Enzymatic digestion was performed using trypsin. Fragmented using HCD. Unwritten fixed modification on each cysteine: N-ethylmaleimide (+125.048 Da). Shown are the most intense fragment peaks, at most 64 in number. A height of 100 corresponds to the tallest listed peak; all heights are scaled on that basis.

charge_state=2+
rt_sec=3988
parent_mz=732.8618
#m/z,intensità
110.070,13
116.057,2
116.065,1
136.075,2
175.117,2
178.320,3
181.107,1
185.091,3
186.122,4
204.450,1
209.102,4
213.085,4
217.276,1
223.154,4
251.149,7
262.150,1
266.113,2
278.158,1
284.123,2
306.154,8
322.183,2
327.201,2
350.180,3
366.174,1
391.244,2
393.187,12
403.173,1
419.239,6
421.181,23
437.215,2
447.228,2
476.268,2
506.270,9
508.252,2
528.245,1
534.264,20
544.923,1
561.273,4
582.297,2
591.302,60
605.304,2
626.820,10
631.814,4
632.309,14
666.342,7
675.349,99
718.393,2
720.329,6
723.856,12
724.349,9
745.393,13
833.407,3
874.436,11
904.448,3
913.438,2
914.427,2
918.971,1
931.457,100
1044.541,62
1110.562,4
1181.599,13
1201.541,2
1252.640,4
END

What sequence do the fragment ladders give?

Precursor record: m/z 732.8618 | charge 2+ | neutral mass 1463.709 Da.

y series, C-terminal end first, starting from the mass of water plus a proton (19.018):
y1 175.117: +156.099 = R
y2 262.150: +87.033 = S
y4 447.228: +185.078 = possibly A + N, or G + Q (order not shown)
y5 561.273: +114.045 = N
y6 632.309: +71.036 = A
y7 745.393: +113.084 = L/I
y8 874.436: +129.043 = E
y9 931.457: +57.021 = G
y10 1044.541: +113.084 = L/I
y11 1181.599: +137.058 = H
y12 1252.640: +71.041 = A
From: last y ion; to: whole peptide (MH+); difference: 212.08 = possibly D + P (order not shown)

b series read N-terminus first; origin at a proton (1.007):
b2 213.085: +212.078 = possibly D + P (order not shown)
b3 284.123: +71.038 = A
b4 421.181: +137.058 = H
b5 534.264: +113.083 = L/I
b ion 720.329: +186.065 = possibly W, or A + D, or E + G (order not shown)
b ion 833.407: +113.078 = L/I
b ion 904.448: +71.041 = A

Reading, N- to C-terminus: {212.078}AHLGELAN{185.078}SR (unresolved stretches are given as masses). L is written for L/I.

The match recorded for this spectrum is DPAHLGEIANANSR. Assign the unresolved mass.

The gap of 212.078 is DP, calculated 212.080.
The gap of 185.078 is AN, calculated 185.080.
Calculated mass 1463.712 Da; observed 1463.709 Da.

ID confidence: 99%
Ion assignments: 110.07 imm(H); 175.12 y(1); 181.11 int AH-CO; 185.09 a(2); 209.10 int AH; 213.09 b(2); 223.15 int HL-CO; 251.15 int HL; 262.15 y(2); 266.11 b(3)-H2O; 284.12 b(3); 306.15 int PAH; 322.18 int AHL; 393.19 a(4); 403.17 b(4)-H2O; 419.24 int PAHL; 421.18 b(4); 437.22 int HLGE; 447.23 y(4); 506.27 a(5); 534.26 b(5); 561.27 y(5); 582.30 y(11)-H2O++; 591.30 y(11)++; 605.30 int PAHLGE; 626.82 y(12)++; 632.31 y(6); 666.34 y(13)-H2O++; 675.35 y(13)++; 720.33 b(7); 723.86 precursor-H2O++; 724.35 precursor-NH3++; 745.39 y(7); 833.41 b(8); 874.44 y(8); 904.45 b(9); 913.44 y(9)-H2O; 914.43 y(9)-NH3; 931.46 y(9); 1044.54 y(10); 1181.60 y(11); 1252.64 y(12)